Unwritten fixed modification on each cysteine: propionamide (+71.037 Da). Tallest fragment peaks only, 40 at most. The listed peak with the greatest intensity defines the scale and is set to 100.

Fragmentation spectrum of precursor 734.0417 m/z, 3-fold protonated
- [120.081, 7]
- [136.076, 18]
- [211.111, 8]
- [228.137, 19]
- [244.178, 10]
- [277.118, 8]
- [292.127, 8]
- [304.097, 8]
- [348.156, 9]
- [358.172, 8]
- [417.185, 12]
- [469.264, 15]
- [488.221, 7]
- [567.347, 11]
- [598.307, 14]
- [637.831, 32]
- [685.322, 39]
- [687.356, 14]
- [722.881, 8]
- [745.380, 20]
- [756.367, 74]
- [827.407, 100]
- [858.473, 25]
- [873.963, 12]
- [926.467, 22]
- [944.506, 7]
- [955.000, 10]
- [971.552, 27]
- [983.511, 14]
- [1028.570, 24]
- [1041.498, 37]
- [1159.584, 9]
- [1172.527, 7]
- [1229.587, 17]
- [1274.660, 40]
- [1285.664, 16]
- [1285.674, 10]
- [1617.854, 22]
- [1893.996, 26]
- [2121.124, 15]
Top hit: AGYPDKIIIGMDVAASEFFR, 0.99
Chemical formula: C101H154N24O29S | Theoretical neutral mass: 2199.1034 Da | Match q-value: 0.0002 | Neutral mass: 2199.103 Da
Fragment ions: 120.081: immonium F, 136.076: immonium Y, 277.118: EF internal, 292.127: b3, 304.097: GMD internal, 469.264: y3, 567.347: PDKII internal, 598.307: y4, 637.831: b12 2+, 685.322: y5, 687.356: b13 2+, 722.881: b14 2+, 745.380: b7, 756.367: y6, 827.407: y7, 858.473: b8, 926.467: y8, 955.000: y17 2+, 971.552: b9, 1028.570: b10, 1041.498: y9, 1172.527: y10, 1274.660: b12

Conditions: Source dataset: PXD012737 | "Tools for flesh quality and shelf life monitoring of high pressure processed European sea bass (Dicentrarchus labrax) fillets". The sample is from Dicentrarchus labrax. Experimental condition: run type: pooled QC. Proteolytic enzyme: trypsin. Instrument: TripleTOF 5600.